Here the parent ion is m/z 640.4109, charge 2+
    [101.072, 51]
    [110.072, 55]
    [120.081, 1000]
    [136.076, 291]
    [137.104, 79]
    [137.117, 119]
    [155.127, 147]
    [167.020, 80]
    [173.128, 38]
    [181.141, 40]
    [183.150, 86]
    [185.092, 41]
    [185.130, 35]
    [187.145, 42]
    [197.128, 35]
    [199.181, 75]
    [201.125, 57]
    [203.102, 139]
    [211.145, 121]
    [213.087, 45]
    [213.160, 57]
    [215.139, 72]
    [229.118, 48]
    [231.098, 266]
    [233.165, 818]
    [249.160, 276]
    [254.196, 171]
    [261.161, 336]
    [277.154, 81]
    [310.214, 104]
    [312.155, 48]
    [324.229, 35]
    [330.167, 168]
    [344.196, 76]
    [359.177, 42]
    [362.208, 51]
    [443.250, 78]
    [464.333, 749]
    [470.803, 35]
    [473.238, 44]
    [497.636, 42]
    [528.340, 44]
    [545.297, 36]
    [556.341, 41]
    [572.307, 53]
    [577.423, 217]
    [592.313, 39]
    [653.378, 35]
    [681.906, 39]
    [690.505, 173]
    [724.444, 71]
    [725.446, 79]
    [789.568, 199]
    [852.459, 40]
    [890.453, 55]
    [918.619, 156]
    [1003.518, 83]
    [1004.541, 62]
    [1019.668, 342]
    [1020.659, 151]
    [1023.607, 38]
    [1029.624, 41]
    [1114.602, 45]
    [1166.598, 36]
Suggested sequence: FLTEVLLPIVK[Label:13C(6)15N(2)]
P(correct): 99%
Theoretical neutral mass: 1278.8043 Da; Precursor mass error: +2.3 ppm; Matched intensity: 73%; Backbone bonds with an ion: 8 of 10; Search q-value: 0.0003; Protein match: Mediator of RNA polymerase II transcription subunit 23 (MED23, Q9ULK4); Protein positions: 1230-1240; Stretches of unproven order: F1-L2, P8-I9
Fragment matches:
  120.08 Imm-F
  137.12 y(1)-H2O
  155.13 y(1)
  183.15 internal LP-CO
  187.15 internal LT-CO
  197.13 internal LT-H2O
  201.13 internal EV-CO
  203.10 internal TE-CO
  211.15 internal LP
  213.09 internal TE-H2O
  213.16 internal VL
  215.14 internal LT
  229.12 internal EV
  231.10 internal TE
  233.17 a(2)
  254.20 y(2)
  261.16 b(2)
  310.21 internal PIV
  312.16 internal TEV-H2O
  324.23 internal LLP
  330.17 internal TEV
  344.20 b(3)-H2O
  362.21 b(3)
  443.25 internal LTEV
  464.33 y(4)
  473.24 b(4)-H2O
  572.31 b(5)-H2O
  577.42 y(5)
  690.51 y(6)
  789.57 y(7)
  918.62 y(8)
  1019.67 y(9)

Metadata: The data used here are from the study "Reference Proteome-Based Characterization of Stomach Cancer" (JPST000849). Organism of origin: Homo sapiens. Experimental condition: strain: SNU-1; material: cells; health: stomach cancer; fraction: fraction 7. The digest was prepared with trypsin. Recorded with HCD fragmentation (instrument: Q Exactive).